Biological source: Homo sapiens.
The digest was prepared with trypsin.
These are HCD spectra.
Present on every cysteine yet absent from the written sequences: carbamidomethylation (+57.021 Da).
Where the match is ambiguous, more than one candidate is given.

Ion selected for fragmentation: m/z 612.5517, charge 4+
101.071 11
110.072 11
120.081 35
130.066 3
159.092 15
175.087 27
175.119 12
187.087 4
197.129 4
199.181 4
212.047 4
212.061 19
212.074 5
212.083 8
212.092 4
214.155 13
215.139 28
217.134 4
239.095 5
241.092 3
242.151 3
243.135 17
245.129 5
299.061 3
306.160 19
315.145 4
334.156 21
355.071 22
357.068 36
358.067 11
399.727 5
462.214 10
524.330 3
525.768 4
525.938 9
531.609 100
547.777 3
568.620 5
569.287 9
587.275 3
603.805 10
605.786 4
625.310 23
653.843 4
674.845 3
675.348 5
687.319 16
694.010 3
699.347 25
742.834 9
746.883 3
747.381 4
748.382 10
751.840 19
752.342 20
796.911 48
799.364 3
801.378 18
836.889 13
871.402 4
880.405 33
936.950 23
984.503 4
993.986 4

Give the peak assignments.
120.081 Imm-F | 880.405 y14++ | 936.950 y15++ | 334.156 b2 | 752.342 y11++ 13C | 751.840 y11++ | 306.160 a2 | 801.378 y12++ | 687.319 y10++ | 159.092 Imm-W | 836.889 y13++ | 175.119 y1 | 110.072 Imm-H | 101.071 Imm-Q | 462.214 b3 | 742.834 y11-H2O++ | 399.727 y6++ | 605.786 y9++ | 525.768 y8++ | 871.402 y14-H2O++ | 524.330 y4 | 587.275 y14+++

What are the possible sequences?
FWQILSAVEYCHDHHIVHR (prob. 99%)

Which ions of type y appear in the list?
y1, y4, y6, y8, y9, y10, y11, y12, y13, y14 and y15.

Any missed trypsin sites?
Zero.

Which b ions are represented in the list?
b2 and b3.